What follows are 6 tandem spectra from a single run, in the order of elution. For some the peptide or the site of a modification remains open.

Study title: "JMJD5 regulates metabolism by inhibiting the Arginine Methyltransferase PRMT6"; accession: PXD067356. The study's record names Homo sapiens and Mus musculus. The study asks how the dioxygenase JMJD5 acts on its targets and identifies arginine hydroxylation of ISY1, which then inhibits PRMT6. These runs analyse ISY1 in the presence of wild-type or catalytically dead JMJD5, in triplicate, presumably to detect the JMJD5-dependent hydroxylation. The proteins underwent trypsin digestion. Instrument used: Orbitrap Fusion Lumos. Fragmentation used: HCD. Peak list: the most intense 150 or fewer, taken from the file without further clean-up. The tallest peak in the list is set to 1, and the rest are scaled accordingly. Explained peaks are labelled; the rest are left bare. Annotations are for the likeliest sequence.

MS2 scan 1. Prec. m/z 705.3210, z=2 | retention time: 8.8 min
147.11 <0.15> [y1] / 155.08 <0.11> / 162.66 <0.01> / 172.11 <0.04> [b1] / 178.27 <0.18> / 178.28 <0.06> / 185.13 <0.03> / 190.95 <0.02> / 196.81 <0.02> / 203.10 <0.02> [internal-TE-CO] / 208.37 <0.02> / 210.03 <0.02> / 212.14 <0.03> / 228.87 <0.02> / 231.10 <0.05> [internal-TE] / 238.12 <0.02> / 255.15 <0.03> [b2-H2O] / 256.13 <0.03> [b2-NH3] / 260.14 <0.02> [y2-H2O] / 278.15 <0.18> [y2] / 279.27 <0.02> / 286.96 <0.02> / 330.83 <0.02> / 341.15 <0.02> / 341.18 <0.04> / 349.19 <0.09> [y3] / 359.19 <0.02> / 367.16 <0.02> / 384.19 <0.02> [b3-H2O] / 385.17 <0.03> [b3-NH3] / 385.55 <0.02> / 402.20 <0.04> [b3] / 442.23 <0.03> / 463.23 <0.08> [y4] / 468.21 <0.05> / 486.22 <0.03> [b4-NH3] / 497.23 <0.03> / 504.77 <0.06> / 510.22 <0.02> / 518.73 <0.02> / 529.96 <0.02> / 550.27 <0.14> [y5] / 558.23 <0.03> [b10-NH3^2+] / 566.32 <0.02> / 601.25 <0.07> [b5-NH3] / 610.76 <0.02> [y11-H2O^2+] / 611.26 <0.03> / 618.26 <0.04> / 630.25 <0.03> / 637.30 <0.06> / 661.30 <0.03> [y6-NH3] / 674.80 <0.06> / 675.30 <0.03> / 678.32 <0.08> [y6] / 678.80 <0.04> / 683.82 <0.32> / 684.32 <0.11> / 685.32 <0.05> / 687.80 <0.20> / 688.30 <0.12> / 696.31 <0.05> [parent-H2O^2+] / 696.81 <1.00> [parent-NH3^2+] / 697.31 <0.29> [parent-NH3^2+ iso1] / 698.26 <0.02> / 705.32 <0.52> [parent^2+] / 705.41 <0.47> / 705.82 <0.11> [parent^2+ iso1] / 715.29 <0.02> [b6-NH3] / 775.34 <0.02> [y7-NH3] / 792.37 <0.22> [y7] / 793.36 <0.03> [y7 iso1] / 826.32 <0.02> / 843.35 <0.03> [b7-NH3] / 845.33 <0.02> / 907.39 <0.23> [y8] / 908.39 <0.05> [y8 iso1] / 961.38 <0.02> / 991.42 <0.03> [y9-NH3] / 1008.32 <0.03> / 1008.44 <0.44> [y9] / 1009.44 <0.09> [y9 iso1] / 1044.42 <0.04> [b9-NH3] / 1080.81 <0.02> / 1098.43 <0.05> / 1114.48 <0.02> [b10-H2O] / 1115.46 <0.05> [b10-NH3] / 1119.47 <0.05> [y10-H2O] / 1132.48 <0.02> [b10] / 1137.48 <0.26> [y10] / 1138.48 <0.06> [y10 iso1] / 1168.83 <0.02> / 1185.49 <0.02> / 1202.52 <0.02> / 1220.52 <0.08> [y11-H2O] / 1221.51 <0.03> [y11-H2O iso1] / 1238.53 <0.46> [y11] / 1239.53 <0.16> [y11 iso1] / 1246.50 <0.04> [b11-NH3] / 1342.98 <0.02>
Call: [Carbamyl]-KTETDNQSNAMK 90%
Share of listed intensity explained: 67%; Species: Homo sapiens; Order not fixed by the main ion series: none

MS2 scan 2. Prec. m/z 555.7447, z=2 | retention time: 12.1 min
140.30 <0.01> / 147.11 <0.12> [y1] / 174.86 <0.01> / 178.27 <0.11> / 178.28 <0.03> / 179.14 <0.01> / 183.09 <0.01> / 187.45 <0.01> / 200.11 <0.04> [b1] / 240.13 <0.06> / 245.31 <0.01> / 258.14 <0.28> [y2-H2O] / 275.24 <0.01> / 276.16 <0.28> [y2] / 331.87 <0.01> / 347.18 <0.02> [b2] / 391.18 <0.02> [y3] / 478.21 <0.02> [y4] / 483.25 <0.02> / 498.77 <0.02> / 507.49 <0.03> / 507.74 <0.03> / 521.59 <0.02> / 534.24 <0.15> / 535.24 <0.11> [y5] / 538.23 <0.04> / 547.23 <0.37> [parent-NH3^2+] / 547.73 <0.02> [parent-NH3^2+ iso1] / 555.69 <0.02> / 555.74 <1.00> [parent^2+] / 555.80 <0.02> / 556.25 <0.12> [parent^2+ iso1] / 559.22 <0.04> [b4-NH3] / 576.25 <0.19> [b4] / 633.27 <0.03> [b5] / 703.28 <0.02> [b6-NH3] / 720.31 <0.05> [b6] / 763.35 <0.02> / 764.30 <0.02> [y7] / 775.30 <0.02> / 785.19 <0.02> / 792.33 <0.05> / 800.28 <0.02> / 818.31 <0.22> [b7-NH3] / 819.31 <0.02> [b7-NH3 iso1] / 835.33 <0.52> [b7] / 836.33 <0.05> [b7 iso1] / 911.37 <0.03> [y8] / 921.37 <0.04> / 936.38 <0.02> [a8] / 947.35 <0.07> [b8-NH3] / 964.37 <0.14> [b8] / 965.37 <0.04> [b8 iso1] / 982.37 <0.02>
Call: [Carbamyl]-RFNDGSDEK 90%
Share of listed intensity explained: 82%; Species: Homo sapiens; Order not fixed by the main ion series: N3-D4

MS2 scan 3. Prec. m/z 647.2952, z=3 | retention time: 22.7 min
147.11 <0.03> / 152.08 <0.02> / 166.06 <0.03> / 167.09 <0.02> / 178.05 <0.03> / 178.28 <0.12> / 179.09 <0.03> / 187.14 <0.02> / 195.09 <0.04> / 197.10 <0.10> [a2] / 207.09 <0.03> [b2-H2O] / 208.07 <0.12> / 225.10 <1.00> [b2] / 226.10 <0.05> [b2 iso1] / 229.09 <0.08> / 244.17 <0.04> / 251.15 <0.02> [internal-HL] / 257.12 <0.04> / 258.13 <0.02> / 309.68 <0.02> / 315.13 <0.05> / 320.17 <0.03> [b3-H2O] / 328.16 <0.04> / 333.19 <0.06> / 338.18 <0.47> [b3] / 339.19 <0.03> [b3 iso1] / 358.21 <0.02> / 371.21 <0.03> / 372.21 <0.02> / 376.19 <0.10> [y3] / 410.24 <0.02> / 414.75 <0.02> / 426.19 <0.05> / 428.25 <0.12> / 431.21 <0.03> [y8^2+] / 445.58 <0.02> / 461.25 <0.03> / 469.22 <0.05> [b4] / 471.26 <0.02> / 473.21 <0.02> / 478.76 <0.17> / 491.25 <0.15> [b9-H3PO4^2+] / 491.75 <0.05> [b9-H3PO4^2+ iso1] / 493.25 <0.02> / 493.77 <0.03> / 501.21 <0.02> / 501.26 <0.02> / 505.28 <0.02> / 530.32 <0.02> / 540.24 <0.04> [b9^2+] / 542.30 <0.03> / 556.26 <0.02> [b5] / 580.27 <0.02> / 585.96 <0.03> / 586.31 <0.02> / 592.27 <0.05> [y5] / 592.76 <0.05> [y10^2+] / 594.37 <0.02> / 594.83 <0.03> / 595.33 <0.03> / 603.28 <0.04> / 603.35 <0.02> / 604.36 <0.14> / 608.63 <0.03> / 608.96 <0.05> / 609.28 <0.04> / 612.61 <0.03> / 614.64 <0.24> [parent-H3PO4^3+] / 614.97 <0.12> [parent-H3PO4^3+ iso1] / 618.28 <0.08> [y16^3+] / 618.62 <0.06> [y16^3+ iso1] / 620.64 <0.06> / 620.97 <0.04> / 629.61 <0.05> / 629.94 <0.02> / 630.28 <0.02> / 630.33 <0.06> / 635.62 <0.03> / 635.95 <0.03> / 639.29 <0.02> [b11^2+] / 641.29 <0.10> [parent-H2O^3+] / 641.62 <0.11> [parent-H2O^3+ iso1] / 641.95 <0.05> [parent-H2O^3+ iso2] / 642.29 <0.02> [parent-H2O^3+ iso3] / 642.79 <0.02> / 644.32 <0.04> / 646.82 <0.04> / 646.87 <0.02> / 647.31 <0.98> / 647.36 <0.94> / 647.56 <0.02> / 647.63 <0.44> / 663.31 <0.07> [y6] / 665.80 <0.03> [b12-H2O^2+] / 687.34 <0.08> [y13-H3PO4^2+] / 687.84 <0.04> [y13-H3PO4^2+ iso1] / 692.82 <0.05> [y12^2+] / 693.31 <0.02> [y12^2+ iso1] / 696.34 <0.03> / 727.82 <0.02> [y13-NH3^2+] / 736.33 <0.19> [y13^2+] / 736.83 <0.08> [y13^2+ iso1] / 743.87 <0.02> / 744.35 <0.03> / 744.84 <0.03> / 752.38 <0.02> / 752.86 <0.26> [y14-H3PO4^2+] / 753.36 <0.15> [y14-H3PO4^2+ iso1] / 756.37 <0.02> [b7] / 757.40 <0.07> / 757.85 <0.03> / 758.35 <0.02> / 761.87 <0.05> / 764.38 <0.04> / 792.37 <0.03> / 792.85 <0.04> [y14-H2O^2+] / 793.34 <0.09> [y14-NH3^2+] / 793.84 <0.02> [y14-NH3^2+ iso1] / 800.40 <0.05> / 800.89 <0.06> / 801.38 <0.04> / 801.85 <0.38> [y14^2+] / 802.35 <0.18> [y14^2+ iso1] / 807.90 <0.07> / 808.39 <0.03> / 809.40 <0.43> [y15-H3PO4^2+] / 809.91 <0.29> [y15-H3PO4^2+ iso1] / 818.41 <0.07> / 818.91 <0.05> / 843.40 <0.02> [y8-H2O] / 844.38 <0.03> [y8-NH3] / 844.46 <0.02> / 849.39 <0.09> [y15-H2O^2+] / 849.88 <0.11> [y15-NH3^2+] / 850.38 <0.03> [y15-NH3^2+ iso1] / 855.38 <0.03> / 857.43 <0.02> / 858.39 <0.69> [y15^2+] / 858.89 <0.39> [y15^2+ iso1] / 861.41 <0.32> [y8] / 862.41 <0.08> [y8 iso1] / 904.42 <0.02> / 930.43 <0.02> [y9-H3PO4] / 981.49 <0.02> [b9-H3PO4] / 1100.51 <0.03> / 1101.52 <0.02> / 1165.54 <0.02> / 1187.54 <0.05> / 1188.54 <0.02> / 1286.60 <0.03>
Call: SHLMSTVRS[Phospho]PTASESRN 99%
Share of listed intensity explained: 56%; Species: Homo sapiens; Order not fixed by the main ion series: T6-V7, R8-S9, P10-T11, S13-E14, S15-N17

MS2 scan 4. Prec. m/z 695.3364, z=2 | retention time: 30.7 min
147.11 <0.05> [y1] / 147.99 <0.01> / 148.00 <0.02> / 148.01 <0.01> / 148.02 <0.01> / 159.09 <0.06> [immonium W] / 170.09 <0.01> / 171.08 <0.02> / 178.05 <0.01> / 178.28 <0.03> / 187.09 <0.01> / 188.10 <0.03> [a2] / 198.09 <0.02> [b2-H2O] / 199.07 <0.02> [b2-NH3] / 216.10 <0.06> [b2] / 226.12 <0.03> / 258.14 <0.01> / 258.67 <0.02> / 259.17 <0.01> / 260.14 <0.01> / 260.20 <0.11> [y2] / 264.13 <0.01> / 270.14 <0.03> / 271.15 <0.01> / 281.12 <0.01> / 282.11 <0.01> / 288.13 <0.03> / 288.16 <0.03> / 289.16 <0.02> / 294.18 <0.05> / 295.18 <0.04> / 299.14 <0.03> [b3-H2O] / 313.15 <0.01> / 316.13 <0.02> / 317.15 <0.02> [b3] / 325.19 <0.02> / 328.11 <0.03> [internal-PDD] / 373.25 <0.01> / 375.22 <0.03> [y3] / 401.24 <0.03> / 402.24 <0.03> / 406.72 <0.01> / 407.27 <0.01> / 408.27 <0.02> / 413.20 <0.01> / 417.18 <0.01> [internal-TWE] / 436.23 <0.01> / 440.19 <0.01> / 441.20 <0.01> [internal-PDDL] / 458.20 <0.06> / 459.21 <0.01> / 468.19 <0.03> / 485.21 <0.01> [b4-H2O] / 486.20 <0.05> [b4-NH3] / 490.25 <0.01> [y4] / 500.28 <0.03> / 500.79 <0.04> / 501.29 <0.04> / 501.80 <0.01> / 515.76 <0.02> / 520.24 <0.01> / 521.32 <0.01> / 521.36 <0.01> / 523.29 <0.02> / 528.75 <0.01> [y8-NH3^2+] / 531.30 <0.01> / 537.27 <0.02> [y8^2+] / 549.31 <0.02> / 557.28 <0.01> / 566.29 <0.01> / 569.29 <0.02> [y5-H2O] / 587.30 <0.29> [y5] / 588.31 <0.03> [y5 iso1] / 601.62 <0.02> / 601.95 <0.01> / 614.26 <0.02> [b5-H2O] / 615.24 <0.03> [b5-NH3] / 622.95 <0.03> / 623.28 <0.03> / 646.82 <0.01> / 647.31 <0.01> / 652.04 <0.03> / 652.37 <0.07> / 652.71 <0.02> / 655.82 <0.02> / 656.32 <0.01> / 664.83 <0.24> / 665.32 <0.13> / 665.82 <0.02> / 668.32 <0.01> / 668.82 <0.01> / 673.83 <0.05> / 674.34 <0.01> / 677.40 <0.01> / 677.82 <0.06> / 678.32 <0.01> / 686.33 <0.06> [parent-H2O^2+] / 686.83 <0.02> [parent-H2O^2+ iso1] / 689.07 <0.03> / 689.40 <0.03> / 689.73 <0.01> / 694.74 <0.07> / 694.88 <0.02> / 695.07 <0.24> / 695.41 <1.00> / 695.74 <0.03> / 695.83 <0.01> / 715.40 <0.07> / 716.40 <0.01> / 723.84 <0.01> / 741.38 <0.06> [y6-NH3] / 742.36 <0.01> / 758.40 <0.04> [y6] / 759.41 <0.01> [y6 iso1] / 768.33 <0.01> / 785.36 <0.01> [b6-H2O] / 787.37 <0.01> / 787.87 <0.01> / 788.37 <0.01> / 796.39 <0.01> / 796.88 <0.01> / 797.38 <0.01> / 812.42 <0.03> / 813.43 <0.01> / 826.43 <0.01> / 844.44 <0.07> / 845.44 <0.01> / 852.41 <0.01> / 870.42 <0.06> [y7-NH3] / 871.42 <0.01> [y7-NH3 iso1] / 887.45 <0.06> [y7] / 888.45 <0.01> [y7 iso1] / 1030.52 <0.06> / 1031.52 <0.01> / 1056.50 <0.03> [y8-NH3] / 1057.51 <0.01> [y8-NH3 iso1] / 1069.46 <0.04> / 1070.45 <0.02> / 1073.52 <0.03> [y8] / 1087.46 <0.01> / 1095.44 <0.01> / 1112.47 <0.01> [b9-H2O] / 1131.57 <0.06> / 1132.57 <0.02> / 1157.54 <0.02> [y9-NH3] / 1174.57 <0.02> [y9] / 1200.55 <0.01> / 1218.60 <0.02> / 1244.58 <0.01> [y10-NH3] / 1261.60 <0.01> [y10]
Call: QSTWEK[Carbamyl]PDDLK 90%
Share of listed intensity explained: 28%; Order not fixed by the main ion series: none

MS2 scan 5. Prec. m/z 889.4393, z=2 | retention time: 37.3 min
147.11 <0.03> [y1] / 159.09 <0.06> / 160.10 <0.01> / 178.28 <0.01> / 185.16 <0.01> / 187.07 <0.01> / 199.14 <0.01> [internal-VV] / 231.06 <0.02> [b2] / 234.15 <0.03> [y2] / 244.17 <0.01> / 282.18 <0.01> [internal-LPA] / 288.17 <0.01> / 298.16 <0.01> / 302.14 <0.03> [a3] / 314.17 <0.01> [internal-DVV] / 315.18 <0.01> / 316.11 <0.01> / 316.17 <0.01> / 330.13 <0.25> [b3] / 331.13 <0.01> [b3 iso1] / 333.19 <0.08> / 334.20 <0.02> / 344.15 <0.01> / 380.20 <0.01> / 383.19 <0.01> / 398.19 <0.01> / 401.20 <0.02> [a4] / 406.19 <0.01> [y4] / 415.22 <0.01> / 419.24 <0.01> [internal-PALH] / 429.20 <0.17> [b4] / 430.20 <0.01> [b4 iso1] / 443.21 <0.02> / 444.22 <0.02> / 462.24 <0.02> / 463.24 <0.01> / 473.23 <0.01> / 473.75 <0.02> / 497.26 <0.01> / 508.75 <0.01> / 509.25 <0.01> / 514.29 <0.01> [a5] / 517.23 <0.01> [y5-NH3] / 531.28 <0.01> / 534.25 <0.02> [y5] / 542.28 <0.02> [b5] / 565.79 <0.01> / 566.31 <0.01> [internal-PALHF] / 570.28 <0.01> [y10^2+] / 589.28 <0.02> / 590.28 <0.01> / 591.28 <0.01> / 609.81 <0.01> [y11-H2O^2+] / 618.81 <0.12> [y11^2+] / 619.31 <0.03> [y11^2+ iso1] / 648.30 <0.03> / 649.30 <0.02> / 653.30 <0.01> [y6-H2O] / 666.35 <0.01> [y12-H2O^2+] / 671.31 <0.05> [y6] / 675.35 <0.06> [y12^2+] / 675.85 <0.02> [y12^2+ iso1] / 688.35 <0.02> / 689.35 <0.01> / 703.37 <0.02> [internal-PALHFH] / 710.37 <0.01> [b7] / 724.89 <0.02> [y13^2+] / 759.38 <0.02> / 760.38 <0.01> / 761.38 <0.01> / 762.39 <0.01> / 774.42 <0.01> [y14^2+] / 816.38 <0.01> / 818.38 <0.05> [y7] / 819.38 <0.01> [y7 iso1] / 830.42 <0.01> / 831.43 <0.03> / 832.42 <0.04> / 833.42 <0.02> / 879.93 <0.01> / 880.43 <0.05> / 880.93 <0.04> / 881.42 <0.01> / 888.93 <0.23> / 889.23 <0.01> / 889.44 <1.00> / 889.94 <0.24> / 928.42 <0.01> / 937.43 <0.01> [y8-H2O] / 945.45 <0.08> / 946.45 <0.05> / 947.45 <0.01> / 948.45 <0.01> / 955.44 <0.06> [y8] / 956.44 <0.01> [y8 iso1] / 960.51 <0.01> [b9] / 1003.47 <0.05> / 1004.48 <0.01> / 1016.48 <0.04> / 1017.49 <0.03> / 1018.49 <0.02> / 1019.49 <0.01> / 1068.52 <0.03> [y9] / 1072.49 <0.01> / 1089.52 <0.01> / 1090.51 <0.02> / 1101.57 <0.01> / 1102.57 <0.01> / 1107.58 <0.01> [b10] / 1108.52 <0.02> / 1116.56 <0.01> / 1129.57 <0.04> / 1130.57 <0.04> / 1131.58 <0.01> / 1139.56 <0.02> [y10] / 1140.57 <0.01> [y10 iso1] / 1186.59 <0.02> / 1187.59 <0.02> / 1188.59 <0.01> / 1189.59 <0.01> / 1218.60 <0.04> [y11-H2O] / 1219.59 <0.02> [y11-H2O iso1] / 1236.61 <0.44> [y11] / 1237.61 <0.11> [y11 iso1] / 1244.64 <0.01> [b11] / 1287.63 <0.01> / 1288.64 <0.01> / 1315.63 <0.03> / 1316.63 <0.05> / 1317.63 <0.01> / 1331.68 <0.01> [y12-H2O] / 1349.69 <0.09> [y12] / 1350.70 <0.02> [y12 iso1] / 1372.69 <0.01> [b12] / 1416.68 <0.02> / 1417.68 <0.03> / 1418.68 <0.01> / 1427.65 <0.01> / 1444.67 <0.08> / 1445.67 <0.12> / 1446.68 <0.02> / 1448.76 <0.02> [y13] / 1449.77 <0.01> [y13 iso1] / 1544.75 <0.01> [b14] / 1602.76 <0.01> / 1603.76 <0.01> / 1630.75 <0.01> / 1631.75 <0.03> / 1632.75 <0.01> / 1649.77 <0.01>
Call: DDVVLPALHFHQGDSK 90%
Share of listed intensity explained: 38%; Species: Homo sapiens; Order not fixed by the main ion series: G13-D14

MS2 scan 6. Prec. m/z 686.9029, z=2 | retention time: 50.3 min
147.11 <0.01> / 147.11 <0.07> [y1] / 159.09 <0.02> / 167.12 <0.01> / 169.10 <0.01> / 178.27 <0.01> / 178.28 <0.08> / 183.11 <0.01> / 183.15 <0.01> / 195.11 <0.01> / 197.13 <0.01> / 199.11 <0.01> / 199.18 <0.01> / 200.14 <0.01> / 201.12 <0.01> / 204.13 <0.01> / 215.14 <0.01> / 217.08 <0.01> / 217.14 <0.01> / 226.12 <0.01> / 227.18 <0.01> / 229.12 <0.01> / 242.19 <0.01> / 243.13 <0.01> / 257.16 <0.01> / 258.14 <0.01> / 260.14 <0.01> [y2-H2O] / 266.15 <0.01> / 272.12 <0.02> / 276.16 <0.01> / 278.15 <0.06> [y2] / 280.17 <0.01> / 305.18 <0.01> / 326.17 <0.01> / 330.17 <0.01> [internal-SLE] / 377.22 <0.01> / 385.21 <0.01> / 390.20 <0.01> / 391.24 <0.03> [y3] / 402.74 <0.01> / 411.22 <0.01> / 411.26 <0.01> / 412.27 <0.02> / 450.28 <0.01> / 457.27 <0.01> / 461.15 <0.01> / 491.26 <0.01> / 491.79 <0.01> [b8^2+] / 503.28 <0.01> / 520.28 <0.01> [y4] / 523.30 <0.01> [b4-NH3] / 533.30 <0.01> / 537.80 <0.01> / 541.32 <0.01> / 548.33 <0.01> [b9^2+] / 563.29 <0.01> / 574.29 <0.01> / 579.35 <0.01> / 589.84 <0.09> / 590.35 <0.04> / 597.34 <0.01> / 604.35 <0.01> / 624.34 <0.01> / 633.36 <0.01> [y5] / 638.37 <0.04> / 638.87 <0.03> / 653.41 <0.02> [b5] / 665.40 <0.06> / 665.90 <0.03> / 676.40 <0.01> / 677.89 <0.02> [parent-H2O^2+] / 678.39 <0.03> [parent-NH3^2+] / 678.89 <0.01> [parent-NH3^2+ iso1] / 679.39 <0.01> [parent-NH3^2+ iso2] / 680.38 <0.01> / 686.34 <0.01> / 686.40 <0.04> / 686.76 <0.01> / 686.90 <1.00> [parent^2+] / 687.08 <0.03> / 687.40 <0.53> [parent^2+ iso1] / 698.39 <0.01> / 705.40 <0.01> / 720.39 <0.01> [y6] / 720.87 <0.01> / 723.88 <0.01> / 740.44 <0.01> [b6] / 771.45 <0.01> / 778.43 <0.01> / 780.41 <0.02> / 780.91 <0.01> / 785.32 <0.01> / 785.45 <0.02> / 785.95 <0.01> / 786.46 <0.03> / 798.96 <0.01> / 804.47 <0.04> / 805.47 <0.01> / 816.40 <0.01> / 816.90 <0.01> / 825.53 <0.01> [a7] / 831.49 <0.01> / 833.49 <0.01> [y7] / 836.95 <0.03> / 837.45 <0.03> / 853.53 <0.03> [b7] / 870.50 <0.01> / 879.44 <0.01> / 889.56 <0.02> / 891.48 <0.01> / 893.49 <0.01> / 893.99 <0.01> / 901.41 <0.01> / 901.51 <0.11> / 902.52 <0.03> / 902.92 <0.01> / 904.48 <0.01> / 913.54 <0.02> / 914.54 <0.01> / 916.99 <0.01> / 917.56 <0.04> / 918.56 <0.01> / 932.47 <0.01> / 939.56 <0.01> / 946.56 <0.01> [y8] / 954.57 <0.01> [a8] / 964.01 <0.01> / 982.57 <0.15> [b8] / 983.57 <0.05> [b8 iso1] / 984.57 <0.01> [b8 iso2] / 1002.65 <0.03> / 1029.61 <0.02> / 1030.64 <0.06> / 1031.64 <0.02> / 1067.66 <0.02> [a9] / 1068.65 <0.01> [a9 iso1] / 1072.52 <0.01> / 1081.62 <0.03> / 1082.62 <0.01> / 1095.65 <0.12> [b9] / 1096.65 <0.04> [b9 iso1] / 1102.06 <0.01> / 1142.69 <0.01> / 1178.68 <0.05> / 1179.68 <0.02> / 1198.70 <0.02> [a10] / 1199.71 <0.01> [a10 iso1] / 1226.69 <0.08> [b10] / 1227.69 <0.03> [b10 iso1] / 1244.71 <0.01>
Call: [Carbamyl]-NLRILSLELMK 55%